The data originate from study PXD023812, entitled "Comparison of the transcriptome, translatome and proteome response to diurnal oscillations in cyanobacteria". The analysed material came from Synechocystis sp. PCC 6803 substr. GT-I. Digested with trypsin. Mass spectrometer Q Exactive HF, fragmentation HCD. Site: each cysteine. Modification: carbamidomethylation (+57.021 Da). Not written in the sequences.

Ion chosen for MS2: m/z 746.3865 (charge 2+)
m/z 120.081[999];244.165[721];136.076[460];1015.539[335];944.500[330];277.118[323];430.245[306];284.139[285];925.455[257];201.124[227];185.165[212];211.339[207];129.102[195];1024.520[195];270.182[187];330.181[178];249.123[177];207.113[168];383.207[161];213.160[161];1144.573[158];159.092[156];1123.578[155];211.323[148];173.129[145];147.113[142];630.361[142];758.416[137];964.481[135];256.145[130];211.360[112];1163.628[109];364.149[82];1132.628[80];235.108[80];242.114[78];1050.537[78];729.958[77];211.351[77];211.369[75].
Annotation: 120.081 imm. F | 129.102 y(1)-H2O | 147.113 y(1) | 159.092 imm. W | 173.129 a(2) | 201.124 b(2) | 207.113 int(SF-CO) | 235.108 int(SF) | 244.165 y(2) | 249.123 int(FE-CO) | 256.145 int(WP-CO) | 277.118 int(FE) | 284.139 int(WP) | 330.181 b(3)-H2O | 364.149 int(SFE) | 430.245 y(3) | 630.361 y(5) | 758.416 y(6) | 944.500 y(7) | 1015.539 y(8) | 1144.573 y(9)
ID: LSFEAWQSLWPK
ID confidence: 99%
Other possibilities: nothing close
Modifications: none | Elemental formula: C73H102N16O18 | Mass error: +1.8 ppm | Intensity explained: 65% | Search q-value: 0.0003 | Taxon: Synechocystis sp. | Observed mass: 1490.758 Da | Stretches of unproven order: L1-S2, S8-L9